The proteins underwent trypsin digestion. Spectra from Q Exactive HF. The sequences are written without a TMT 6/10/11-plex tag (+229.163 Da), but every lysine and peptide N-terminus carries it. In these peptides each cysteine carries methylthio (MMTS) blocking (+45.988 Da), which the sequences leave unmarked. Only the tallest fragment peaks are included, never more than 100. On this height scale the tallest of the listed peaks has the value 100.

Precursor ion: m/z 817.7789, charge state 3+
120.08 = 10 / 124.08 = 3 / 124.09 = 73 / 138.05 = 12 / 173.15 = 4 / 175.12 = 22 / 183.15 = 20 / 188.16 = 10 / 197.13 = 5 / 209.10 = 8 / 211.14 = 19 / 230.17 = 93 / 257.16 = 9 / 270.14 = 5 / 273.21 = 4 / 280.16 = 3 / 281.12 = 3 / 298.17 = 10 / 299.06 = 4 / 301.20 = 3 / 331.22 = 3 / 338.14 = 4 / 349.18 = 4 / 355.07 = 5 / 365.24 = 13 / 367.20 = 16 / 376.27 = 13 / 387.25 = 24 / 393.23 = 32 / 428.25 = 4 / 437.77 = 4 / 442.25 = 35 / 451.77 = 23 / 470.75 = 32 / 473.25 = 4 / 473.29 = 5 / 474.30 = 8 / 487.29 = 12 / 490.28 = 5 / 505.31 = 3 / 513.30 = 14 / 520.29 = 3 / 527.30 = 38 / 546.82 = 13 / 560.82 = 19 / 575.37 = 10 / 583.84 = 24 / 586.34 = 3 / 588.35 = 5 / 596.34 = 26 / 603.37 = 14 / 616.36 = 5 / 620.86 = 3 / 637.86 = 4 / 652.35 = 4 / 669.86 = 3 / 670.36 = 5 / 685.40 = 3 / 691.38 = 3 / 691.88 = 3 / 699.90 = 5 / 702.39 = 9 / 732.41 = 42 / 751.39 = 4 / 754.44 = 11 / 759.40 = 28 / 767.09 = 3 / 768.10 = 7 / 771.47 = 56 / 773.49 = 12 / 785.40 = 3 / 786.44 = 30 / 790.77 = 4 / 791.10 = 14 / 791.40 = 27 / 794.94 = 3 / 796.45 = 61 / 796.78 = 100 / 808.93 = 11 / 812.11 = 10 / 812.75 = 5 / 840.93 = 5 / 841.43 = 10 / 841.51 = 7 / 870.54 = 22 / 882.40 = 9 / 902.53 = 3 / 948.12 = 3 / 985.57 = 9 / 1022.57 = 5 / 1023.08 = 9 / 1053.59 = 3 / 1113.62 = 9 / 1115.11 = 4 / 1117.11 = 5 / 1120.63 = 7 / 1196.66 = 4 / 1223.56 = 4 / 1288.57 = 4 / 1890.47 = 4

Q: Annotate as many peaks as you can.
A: 120.08 = Imm-F | 175.12 = y1 | 230.17 = cleaved tag | 257.16 = y2-NH3 | 273.21 = a1 | 280.16 = int. PLS-H2O | 298.17 = int. PLS | 301.20 = b1 | 387.25 = b3²⁺ | 451.77 = b4²⁺ | 474.30 = y4 | 487.29 = b5²⁺ | 560.82 = b6²⁺ | 596.34 = b7²⁺ | 669.86 = b8²⁺ | 670.36 = b8²⁺ isotope | 754.44 = y7-NH3 | 771.47 = y7 | 773.49 = b3 | 791.40 = b10²⁺ | 796.45 = prec-CH4SO³⁺ | 796.78 = prec-CH4SO³⁺ isotope | 812.11 = prec-NH3³⁺ | 840.93 = b11²⁺ | 870.54 = y8 | 902.53 = b4 | 985.57 = y9 | 1113.62 = y10 | 1120.63 = b6 | 1196.66 = y11-CH4SO

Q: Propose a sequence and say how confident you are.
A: AKDEAFAM[Oxidation]QDVPLSSIVR, very high, 99%